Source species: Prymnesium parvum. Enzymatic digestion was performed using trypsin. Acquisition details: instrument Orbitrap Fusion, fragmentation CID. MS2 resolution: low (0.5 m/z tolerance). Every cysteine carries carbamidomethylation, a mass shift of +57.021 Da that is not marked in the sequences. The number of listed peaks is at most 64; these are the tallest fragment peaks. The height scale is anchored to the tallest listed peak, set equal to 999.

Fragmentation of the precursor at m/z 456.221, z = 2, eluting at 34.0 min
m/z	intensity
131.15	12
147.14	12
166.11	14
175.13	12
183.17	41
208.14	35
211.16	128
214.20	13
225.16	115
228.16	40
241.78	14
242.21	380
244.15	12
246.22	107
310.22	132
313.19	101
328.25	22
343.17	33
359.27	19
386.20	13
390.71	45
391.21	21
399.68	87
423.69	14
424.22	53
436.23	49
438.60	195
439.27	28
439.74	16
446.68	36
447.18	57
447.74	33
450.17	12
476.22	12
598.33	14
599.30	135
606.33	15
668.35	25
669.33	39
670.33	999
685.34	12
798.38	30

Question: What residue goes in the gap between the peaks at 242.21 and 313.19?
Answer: A difference of 70.98 is observed; it matches alanine (A), residue mass 71.04.

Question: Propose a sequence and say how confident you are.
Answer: IQAYNM[Oxidation]R, probability 0.99

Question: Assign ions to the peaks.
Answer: y1 175.13; y3 436.23; y4 599.30; y5 670.33; y6 798.38; y6^2+ 399.68; b2 242.21; b3 313.19; b2-NH3 225.16; prec-H2O^2+ 447.18

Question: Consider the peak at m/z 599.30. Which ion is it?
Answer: The peak at m/z 599.30 belongs to y4, i.e. the last 4 residues (YNMR), charge 1+.